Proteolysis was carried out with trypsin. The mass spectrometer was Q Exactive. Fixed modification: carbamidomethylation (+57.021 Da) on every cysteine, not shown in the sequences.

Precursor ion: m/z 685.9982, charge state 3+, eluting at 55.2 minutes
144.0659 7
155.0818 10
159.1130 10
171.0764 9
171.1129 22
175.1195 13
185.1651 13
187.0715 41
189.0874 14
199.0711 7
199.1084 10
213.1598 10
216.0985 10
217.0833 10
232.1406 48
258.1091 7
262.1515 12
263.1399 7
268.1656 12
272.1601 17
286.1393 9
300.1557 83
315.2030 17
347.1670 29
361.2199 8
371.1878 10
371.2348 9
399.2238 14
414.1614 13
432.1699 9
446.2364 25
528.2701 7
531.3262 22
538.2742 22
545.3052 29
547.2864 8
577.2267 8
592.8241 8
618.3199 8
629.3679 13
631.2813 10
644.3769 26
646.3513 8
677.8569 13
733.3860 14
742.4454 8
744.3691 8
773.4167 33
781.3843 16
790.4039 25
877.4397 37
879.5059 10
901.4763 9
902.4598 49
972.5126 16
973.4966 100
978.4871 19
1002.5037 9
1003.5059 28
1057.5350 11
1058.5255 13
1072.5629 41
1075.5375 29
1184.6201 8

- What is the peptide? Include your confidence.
  DTNTYVVTSPTSGSDGLVSR
Match confidence: 0.99

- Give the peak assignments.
  175.12 (y1) | 189.09 (a2) | 199.07 (b2-18) | 217.08 (b2) | 262.15 (y2) | 286.14 (int. TSP) | 361.22 (y3) | 414.16 (b4-18) | 432.17 (b4) | 531.33 (y5) | 538.27 (y11(2+)) | 577.23 (b5-18) | 646.35 (y6) | 733.39 (y7) | 790.40 (y8) | 877.44 (y9) | 978.49 (y10) | 1057.54 (y11-18) | 1075.54 (y11)

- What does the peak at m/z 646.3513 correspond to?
  Peak at m/z 646.3513, assigned y6: the last 6 residues (DGLVSR), charge 1+.

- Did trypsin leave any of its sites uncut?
  There are none.

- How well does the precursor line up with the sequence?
  The calculated m/z is 685.9992, so the error is -1.4 ppm.

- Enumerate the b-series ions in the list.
  b2 and b4.